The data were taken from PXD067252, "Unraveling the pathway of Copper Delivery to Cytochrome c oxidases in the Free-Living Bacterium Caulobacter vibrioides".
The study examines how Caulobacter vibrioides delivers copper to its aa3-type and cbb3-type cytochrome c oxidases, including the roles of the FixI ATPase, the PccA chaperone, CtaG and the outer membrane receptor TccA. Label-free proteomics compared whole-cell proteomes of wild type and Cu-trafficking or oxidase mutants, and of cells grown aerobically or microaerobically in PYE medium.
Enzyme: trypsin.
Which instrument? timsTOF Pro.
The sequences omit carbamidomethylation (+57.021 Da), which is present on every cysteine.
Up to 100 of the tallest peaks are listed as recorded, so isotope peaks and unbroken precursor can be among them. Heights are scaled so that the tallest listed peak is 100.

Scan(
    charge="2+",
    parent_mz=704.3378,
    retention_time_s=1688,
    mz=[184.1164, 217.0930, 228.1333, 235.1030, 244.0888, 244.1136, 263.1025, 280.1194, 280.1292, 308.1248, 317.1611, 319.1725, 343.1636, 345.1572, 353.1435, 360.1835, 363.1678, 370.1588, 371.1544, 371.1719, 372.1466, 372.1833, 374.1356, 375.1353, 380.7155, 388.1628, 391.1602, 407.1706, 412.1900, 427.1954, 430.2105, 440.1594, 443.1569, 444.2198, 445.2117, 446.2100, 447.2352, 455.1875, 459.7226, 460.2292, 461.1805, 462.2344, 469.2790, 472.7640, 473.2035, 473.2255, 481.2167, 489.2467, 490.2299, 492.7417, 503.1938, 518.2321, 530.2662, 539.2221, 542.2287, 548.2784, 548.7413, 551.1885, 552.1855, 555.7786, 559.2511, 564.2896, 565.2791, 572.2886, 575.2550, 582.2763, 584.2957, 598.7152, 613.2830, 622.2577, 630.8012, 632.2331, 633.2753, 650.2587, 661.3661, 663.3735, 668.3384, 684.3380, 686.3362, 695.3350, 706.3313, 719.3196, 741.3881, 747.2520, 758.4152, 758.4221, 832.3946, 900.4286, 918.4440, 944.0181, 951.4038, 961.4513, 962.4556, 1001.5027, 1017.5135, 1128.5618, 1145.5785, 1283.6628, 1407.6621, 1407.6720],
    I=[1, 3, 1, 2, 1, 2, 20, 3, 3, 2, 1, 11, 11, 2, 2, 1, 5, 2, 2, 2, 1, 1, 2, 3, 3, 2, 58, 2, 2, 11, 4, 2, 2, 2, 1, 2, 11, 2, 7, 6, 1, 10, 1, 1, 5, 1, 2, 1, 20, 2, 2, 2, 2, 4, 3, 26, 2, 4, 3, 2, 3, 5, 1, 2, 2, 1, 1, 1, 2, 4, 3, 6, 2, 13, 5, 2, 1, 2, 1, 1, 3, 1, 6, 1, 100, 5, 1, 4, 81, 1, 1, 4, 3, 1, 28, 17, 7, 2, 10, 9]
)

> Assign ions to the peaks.
319.1725 y(3) +GSR, 447.2352 y(4) +Q, 548.2784 y(5) +T, 661.3661 y(6) +L, 758.4152 y(7) +P, 918.4440 y(8) +C, 459.7226 y(8)(2+), 1017.5135 y(9) +V, 1145.5785 y(10) +Q, 630.8012 y(11)(2+) +D, 263.1025 b(2) +FD, 391.1602 b(3) +Q, 490.2299 b(4) +V, 650.2587 b(5) +C, 961.4513 b(8) +PLT, 430.2105 y(4)-NH3, 530.2662 y(5)-H2O, 741.3881 y(7)-NH3, 900.4286 y(8)-H2O, 564.2896 y(10)-H2O(2+), 374.1356 b(3)-NH3, 473.2035 b(4)-NH3, 363.1678 a(3), 462.2344 a(4), 695.3350 parent-H2O(2+), 1407.6720 parent, 228.1333 internal-QV, 343.1636 internal-DQV, 371.1719 internal-CPL, 388.1628 internal-QVC, 503.1938 internal-DQVC, 962.4556 b(8)+i

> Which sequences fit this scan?
1. FDQVCPLTQGSR (99%)

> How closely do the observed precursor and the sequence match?
Calculated m/z 704.3379 implies an error of -0.1 ppm.

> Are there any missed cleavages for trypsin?
None present.